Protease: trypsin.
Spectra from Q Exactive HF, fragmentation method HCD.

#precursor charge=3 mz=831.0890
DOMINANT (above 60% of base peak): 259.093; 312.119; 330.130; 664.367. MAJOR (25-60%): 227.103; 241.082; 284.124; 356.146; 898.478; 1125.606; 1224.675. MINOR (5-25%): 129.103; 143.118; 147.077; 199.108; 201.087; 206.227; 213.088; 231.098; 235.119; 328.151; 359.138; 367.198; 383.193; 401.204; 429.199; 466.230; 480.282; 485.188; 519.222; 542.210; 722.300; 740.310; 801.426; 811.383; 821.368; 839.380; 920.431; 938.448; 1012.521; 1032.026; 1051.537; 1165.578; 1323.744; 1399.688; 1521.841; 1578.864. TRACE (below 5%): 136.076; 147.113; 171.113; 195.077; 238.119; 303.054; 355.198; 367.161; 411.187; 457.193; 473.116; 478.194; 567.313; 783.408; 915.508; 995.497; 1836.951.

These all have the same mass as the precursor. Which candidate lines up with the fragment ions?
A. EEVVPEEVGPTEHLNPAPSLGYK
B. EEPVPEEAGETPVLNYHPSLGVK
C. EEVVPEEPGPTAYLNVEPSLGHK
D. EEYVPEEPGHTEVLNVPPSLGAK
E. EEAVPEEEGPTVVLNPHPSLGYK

Best fit: E
Matched b and y ions stand at 6 for A, 4 for B, 3 for C, 2 for D and 18 for E.

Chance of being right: 99%
Identified fragments: y1 = 147.113, y3 = 367.198, y4 = 480.282, y5 = 567.313, y6 = 664.367, y7 = 801.426, y8 = 898.478, y9 = 1012.521, y10 = 1125.606, y11 = 1224.675, y12 = 1323.744, y14 = 1521.841, y15 = 1578.864, y17 = 1836.951, y19²⁺ = 1032.026, b2 = 259.093, b3 = 330.130, b4 = 429.199, y1-H2O = 129.103, y2-NH3²⁺ = 147.077, y7-H2O = 783.408, y9-NH3 = 995.497, b2-H2O = 241.082, b3-H2O = 312.119, b4-H2O = 411.187, a2 = 231.098, a4 = 401.204, int AV-CO = 143.118, int AV = 171.113, int PT = 199.108, int EA = 201.087, int PE = 227.103, int PH = 235.119, int EGP = 284.124, int GPTV = 355.198, int PEE = 356.146, int PEEE = 485.188, int PEEEG = 542.210, imm(Y) = 136.076